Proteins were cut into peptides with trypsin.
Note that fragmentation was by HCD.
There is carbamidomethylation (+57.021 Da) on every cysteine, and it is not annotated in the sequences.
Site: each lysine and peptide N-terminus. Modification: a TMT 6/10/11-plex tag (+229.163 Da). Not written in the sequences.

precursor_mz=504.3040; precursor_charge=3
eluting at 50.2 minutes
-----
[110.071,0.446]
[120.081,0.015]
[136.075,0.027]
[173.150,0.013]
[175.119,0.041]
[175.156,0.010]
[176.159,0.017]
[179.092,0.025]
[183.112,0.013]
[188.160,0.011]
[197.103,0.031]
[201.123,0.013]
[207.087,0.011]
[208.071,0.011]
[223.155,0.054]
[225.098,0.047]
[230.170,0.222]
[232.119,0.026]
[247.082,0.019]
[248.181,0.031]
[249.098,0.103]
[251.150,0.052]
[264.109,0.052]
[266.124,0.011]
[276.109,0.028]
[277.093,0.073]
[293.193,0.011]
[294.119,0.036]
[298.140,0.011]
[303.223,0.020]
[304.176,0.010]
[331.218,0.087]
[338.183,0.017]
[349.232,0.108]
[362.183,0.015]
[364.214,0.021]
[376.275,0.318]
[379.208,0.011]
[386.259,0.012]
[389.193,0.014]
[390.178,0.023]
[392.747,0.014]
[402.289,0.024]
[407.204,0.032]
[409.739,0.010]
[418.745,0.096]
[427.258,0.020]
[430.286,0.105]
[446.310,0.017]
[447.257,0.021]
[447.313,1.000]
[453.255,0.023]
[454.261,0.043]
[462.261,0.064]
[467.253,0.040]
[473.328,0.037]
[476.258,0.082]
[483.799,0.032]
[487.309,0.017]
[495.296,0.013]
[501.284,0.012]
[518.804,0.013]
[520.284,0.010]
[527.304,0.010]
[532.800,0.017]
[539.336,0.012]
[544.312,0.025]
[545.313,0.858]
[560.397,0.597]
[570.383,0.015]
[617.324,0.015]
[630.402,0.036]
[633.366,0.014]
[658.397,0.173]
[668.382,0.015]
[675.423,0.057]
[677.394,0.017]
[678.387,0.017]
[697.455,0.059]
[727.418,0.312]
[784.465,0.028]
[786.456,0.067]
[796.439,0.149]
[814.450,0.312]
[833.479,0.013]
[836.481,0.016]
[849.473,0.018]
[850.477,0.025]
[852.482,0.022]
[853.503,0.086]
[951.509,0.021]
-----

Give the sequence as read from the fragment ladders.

With m/z 504.3040 and charge 3+, the precursor has a neutral mass of 1509.890 Da.

In the y series, reading runs from the C-terminus and begins at water plus a proton (19.018):
y1 376.275: +357.257 = K(+229.16)
y2 447.313: +71.038 = A
y3 560.397: +113.084 = L/I
y4 697.455: +137.058 = H
y 853.503: +156.048 = residues not identified by this step
Interval from the last y ion to the full peptide (MH+): 657.39 = residues not identified by this step

b series, reading in from the N-terminus, initial value a proton (1.007):
b1 331.218: +330.211 = T with the terminal +229.16
b2 430.286: +99.068 = V
b3 545.313: +115.027 = D
b4 658.397: +113.084 = L/I
b5 727.418: +69.021 = S(-18.01)
b6 814.450: +87.032 = S
b7 951.509: +137.059 = H
Last b ion to MH+ minus water: 541.38 = residues not identified by this step

The spectrum is assigned to TVDLS[Dehydrated]SHLAK, calculated mass 1509.892 Da. Note that the steps do not separate L from I.

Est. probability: 0.90
Peak annotations:
m/z 110.071: immonium H
m/z 183.112: internal-LS[Dehydrated]
m/z 197.103: internal-SH-CO
m/z 207.087: internal-SH-H2O
m/z 223.155: internal-HL-CO
m/z 225.098: internal-SH
m/z 230.170: intact tag
m/z 251.150: internal-HL
m/z 276.109: internal-S[Dehydrated]SH-H2O
m/z 294.119: internal-S[Dehydrated]SH
m/z 298.140: internal-DLS[Dehydrated]
m/z 303.223: a1
m/z 331.218: b1
m/z 338.183: internal-SHL
m/z 349.232: y4^2
m/z 376.275: y1
m/z 392.747: y5^2
m/z 402.289: a2
m/z 407.204: internal-LS[Dehydrated]SH
m/z 418.745: y6-NH3^2
m/z 427.258: y6^2
m/z 430.286: b2
m/z 447.313: y2
m/z 467.253: b7-H2O^2
m/z 476.258: b7^2
m/z 483.799: y7^2
m/z 527.304: b3-H2O
m/z 532.800: b8^2
m/z 545.313: b3
m/z 560.397: y3
m/z 630.402: a4
m/z 658.397: b4
m/z 697.455: y4
m/z 727.418: b5
m/z 786.456: a6
m/z 796.439: b6-H2O
m/z 814.450: b6
m/z 836.481: y6-NH3
m/z 853.503: y6
m/z 951.509: b7